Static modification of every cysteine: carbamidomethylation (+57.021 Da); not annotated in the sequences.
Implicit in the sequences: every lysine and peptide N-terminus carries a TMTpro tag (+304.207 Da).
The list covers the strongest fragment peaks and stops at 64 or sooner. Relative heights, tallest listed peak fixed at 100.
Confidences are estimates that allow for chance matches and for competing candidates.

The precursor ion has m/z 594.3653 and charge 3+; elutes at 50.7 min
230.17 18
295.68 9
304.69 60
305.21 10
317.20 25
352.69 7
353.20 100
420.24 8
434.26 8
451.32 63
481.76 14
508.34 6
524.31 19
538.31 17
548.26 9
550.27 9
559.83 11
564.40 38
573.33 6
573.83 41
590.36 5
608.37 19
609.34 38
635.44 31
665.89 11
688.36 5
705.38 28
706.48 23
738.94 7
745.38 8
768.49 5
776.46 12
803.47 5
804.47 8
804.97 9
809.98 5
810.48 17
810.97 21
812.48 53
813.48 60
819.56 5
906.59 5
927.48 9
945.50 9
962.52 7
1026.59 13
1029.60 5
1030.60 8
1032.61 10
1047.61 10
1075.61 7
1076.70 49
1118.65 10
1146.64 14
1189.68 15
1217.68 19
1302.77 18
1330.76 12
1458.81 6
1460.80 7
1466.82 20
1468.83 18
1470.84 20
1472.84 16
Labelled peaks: 353.20 = b_3++ | 451.32 = y_1 | 573.83 = b_7++ | 635.44 = y_3 | 705.38 = b_3 | 1330.76 = b_9 | 665.89 = b_9++ | 305.21 = cleaved tag | 295.68 = b_2++ | 434.26 = b_1 | 573.33 = b_2-NH3 | 590.36 = b_2 | 688.36 = b_3-NH3
Leading candidate: ERDARTLLAK - 0.75 / ERDARTLALK - 0.15
These differ by one swap of neighbours.

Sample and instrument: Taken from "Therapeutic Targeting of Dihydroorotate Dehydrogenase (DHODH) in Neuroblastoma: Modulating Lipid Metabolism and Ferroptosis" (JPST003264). The sample originates from Homo sapiens. Cells lysed in SDC/SLS phase-transfer buffer, reduced, alkylated, Lys-C/trypsin digested, TMTpro 18-plex labelled, pooled, high-pH reversed-phase fractionated into 8 fractions; nano-LC C18 50 min gradient, Orbitrap Fusion Lumos DDA HCD MS2. Conditions of this sample: strain: SK-N-BE(2)C; material: cells; medium: DMEM with 10% fetal bovine serum; mixed conditions: Regorafenib vs DMSO vehicle, DHODH shRNA knockdown vs LacZ control; fraction: fraction 7. Digest: trypsin. Peptides were fragmented with HCD and the spectra were recorded on Orbitrap Fusion Lumos.